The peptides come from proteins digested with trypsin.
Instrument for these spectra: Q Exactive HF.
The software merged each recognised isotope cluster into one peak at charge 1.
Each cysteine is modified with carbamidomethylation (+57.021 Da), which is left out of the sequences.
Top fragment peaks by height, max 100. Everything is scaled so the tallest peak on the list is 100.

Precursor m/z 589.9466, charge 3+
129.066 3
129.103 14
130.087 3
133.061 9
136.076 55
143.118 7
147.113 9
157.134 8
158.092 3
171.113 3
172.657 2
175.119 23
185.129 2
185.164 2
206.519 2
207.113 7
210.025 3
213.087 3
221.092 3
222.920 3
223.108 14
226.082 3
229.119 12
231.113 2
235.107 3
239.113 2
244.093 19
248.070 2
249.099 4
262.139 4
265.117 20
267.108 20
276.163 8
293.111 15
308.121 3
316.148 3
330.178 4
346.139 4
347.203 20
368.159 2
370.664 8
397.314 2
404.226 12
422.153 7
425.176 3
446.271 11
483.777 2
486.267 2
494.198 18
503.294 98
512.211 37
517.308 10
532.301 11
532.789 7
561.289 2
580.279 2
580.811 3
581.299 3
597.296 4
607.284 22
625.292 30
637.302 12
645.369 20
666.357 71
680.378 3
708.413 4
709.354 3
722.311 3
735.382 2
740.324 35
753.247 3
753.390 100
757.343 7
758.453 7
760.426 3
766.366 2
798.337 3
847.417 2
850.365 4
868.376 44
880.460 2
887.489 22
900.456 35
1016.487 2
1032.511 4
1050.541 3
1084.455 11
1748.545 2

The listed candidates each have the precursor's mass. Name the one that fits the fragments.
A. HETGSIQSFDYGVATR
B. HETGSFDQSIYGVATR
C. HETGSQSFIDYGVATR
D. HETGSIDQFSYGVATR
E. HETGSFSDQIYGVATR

Option D, HETGSIDQFSYGVATR. Counting the matched b and y ions gives 11 for A, 10 for B, 10 for C, 16 for D and 10 for E.

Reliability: 99%
Fragment assignments: imm Y 136.076, internal-VA-CO 143.118, y1-NH3 158.092, internal-VA 171.113, y1 175.119, internal-FS-CO 207.113, internal-YG 221.092, internal-ID 229.119, internal-FS 235.107, a2 239.113, internal-DQ 244.093, b2-H2O 249.099, b2 267.108, y2 276.163, internal-SYG 308.121, internal-SID 316.148, y3-NH3 330.178, y3 347.203, b3 368.159, b7 2+ 370.664, b4 425.176, y4 446.271, y5-NH3 486.267, b5-H2O 494.198, y5 503.294, b5 512.211, a6 597.296, b6-H2O 607.284, b6 625.292, y6 666.357, b7-H2O 722.311, y7-H2O 735.382, b7 740.324, y7 753.390, b8-H2O 850.365, b8 868.376, y8 900.456, b10-H2O 1084.455